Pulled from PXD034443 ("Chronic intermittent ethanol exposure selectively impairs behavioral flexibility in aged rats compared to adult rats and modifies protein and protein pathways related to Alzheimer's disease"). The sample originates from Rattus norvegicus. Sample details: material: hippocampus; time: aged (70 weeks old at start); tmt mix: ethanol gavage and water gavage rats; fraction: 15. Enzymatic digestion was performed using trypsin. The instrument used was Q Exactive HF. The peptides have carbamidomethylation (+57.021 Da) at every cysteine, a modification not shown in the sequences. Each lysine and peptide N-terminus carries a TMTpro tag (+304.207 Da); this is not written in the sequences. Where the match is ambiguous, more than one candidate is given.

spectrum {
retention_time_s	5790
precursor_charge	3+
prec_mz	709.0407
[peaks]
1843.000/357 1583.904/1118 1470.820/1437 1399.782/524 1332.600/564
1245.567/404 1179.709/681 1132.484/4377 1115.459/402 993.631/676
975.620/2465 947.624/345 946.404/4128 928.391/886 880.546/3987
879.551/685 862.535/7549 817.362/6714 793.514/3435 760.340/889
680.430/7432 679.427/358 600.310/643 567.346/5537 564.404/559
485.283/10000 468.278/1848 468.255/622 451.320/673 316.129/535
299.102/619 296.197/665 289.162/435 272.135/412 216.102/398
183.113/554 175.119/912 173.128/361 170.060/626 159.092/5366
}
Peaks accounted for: {"y1": 175.119, "y2": 289.162, "y4": 485.283, "y5": 600.310, "y6": 760.340, "y7": 817.362, "y8": 946.404, "y9": 1132.484, "y10": 1245.567, "y11": 1332.600, "b1": 468.278, "b2": 567.346, "b3": 680.430, "b4": 793.514, "b5": 880.546, "b6": 993.631, "b7": 1179.709, "y2-NH3": 272.135, "y4-NH3": 468.255, "y8-H2O": 928.391, "y9-NH3": 1115.459, "b5-H2O": 862.535, "b6-H2O": 975.620, "WE internal": 316.129, "imm. W": 159.092}
Hits:
#1 YVLLSIWEGCDPVNR, probability 99%
Chemical formula: C90[13C]7H150N22[15N]2O27S
Calculated monoisotopic mass: 2124.0999 Da
Precursor mass error: +0.2 ppm
Explained intensity: 88%
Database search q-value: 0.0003
Protein match: Prolyl endopeptidase (Prep, O70196)
Residues: 246-260
Taxon: Rattus norvegicus